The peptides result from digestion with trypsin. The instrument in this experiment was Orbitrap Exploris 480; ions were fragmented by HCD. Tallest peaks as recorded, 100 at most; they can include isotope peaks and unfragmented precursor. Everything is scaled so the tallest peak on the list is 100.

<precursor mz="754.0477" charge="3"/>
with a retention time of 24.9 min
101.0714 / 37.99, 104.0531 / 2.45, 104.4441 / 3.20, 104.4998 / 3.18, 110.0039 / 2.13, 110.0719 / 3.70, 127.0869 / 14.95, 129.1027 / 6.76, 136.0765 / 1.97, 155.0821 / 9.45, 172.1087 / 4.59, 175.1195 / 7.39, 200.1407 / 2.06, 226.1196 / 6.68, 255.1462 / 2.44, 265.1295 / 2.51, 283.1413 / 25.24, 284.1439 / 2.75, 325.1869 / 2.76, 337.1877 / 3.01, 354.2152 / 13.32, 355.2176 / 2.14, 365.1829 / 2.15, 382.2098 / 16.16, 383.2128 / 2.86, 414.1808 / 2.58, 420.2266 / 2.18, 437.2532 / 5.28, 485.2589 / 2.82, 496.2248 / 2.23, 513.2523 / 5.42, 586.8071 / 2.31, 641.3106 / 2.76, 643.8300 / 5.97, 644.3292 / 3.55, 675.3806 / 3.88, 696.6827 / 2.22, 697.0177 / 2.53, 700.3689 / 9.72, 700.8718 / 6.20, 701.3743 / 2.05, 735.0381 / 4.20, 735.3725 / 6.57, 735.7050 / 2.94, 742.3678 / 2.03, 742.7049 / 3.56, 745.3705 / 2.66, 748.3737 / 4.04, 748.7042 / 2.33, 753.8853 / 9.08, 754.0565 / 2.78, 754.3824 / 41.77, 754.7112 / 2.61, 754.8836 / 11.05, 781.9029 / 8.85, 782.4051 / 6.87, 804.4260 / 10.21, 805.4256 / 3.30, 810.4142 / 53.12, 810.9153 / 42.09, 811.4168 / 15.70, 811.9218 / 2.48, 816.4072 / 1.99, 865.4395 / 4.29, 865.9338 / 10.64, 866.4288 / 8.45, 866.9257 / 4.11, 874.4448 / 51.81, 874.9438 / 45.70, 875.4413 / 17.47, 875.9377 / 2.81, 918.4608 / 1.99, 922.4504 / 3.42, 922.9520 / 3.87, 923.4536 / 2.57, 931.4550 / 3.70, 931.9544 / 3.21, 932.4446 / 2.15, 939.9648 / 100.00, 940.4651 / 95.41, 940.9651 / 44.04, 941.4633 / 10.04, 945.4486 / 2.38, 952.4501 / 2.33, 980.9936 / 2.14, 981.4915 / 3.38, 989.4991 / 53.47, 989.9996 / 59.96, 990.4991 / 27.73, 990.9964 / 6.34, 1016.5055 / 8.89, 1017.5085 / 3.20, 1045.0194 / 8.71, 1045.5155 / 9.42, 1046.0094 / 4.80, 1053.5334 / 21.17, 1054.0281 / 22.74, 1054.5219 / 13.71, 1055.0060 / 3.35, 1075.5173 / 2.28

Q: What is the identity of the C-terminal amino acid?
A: Arginine, symbol R.

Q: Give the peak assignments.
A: 101.0714: Q immonium; 104.0531: M immonium; 127.0869: a2; 136.0765: Y immonium; 155.0821: b2; 175.1195: y1; 226.1196: internal PQ; 255.1462: a3; 265.1295: b3-18; 283.1413: b3; 284.1439: b3 13C; 325.1869: internal PQV; 354.2152: a4; 355.2176: a4 13C; 365.1829: b4-17; 382.2098: b4; 383.2128: b4 13C; 485.2589: a5; 496.2248: b5-17; 513.2523: b5; 586.8071: y10^2; 641.3106: b6; 643.8300: y11^2; 644.3292: y11^2 13C; 675.3806: y6; 700.3689: y12^2; 700.8718: y12^2 13C; 701.3743: y12^2 13C2; 735.0381: y19^3; 735.3725: y19^3 13C; 735.7050: y19^3 13C2; 748.3737: p-17^3; 748.7042: p-17^3 13C; 781.9029: y13^2; 782.4051: y13^2 13C; 804.4260: y7; 805.4256: y7 13C; 810.4142: y14^2; 810.9153: y14^2 13C; 811.4168: y14^2 13C2; 811.9218: y14^2 13C3; 865.4395: y15-18^2; 865.9338: y15-17^2; 866.4288: y15-17^2 13C; 866.9257: y15-17^2 13C2; 874.4448: y15^2; 874.9438: y15^2 13C; 875.4413: y15^2 13C2; 875.9377: y15^2 13C3; 931.4550: y16-17^2; 931.9544: y16-17^2 13C; 939.9648: y16^2; 940.4651: y16^2 13C; 940.9651: y16^2 13C2; 941.4633: y16^2 13C3; 980.9936: y17-17^2; 981.4915: y17-17^2 13C; 989.4991: y17^2; 989.9996: y17^2 13C; 990.4991: y17^2 13C2; 990.9964: y17^2 13C3; 1016.5055: y9; 1017.5085: y9 13C; 1045.0194: y18-17^2; 1045.5155: y18-17^2 13C; 1046.0094: y18-17^2 13C2; 1053.5334: y18^2; 1054.0281: y18^2 13C; 1054.5219: y18^2 13C2

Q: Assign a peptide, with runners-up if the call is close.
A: GPQVMQGYLNRPDETANTLR - 0.99